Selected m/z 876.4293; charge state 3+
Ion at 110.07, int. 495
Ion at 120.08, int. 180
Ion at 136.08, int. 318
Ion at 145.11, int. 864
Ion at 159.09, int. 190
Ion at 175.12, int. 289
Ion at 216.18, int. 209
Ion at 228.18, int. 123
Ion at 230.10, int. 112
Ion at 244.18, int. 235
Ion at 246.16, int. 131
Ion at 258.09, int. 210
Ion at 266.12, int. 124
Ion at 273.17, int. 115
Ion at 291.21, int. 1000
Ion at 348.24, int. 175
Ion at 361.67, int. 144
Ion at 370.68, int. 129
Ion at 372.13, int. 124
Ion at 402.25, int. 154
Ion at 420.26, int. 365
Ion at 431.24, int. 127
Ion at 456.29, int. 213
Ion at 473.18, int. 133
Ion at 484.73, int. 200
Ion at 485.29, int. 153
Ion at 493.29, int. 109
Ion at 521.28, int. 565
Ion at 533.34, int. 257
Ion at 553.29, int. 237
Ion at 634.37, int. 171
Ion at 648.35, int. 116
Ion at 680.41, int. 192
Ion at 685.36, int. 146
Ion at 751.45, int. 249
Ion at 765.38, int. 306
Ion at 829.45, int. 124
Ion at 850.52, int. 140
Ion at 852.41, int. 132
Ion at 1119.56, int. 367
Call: [+144.1021]-VPC[+57.0215]NTMFGSQHQMDVAFLEK[+144.1021] (confidence 90%)
Modified residues: an iTRAQ 4-plex tag on the N-terminus, carbamidomethylation on C3 and an iTRAQ 4-plex tag on K20; Formula: C109[13C]6H179N29[15N]2O33S3; Theoretical neutral mass: 2626.2586 Da; Precursor mass error: +2.9 ppm; Share of listed intensity explained: 48%; Bond coverage: 7 of 19; Taxon: Mus musculus; Stretches of unproven order: P2-D14
Annotation: {"291.21": "y1", "145.11": "cleaved tag", "110.07": "imm. H", "420.26": "y2", "533.34": "y3", "751.45": "y5", "244.18": "b1", "216.18": "a1", "680.41": "y4", "120.08": "imm. F", "402.25": "y2-H2O", "850.52": "y6", "473.18": "int. PC[+57.0215]NT", "372.13": "int. PC[+57.0215]N"}

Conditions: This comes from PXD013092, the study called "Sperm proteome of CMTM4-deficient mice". Organism of origin: Mus musculus. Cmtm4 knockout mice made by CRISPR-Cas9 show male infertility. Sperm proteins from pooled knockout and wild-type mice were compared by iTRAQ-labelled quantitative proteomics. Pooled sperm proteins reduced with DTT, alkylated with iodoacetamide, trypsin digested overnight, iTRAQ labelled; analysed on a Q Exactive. Cleaved with trypsin. The measurements were made on Q Exactive.